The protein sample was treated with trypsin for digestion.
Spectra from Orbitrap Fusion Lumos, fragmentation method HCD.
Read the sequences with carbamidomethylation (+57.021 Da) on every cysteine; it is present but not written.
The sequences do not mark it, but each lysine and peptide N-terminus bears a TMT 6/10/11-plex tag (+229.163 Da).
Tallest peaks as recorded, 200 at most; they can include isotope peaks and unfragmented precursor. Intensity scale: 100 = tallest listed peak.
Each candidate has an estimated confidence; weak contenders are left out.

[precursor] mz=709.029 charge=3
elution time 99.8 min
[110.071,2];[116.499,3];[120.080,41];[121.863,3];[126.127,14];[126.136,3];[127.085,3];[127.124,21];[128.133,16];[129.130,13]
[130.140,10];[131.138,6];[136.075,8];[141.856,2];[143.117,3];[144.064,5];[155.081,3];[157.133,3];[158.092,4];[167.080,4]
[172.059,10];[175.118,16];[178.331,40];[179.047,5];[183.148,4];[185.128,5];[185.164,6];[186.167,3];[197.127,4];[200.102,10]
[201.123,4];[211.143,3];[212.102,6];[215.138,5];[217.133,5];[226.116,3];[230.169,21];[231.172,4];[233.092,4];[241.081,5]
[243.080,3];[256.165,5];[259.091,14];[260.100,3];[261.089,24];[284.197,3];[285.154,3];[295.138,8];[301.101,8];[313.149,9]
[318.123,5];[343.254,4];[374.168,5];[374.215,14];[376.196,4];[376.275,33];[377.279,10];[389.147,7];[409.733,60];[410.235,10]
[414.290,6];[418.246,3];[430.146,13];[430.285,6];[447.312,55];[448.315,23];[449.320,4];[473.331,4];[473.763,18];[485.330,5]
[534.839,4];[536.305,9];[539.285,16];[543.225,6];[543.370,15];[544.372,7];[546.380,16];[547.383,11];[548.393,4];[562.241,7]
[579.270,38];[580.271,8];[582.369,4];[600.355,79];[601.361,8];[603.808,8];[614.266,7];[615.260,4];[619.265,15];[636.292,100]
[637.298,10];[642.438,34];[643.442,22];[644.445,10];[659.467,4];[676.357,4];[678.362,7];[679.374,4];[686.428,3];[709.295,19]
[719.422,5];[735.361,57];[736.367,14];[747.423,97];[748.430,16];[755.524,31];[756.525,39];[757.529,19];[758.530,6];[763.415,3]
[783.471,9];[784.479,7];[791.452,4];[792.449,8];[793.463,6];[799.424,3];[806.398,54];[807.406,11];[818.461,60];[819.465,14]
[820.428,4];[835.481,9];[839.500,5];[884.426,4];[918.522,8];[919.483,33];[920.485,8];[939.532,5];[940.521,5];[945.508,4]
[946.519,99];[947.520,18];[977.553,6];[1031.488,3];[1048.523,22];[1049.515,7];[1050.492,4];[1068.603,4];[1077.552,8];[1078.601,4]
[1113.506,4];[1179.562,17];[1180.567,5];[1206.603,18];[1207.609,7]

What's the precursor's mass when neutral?
Evaluating 3 × (m/z − 1.00728) gives 2124.065 Da.

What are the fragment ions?
y1 +R 175.12, y4 +PFC 579.27, y5 +G 636.29, y6 +V 735.36, y7 +A 806.40, y8 +L 919.48, y9 +E 1048.52, y10 +M 1179.56, b1 +L 343.25, b2 +A 414.29, b3 +A 485.33, b4 +D 600.36, b5 +F 747.42, b6 +A 818.46, b7 +Q 946.52, b8 +M 1077.55, b9 +E 1206.60, y1-NH3 158.09, y2-NH3 318.12, y4-NH3 562.24, y5-NH3 619.27, y9-NH3 1031.49, a7 918.52, GP-CO internal 127.09, GP internal 155.08, LA-CO internal 157.13, LA internal 185.13, AQ internal 200.10, ME-H2O internal 243.08, ME internal 261.09, LAV internal 284.20, QME internal 389.15, F immonium 120.08, whole tag 230.17, tag reporter 126.13, tag reporter 126.14, tag reporter 127.12, tag reporter 128.13, tag reporter 129.13, tag reporter 130.14, tag reporter 131.14, whole tag M+1 231.17, y4 M+1 580.27, b4 M+1 601.36, y5 M+1 637.30, y6 M+1 736.37, b5 M+1 748.43, y7 M+1 807.41, b6 M+1 819.47, y8 M+1 920.49, b7 M+1 947.52, y10 M+1 1180.57, b9 M+1 1207.61

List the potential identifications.
#1 LAADFAQMELAVGPFCR	0.99

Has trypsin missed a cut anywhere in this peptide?
No, none.

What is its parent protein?
Conserved oligomeric Golgi complex subunit 5 (COG5, Q9UP83), residues 722 to 738.

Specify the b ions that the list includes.
b1, b2, b3, b4, b5, b6, b7, b8 and b9.

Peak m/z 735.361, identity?
Identity of m/z 735.361: y6 - the last 6 residues (VGPFCR), charge 1+.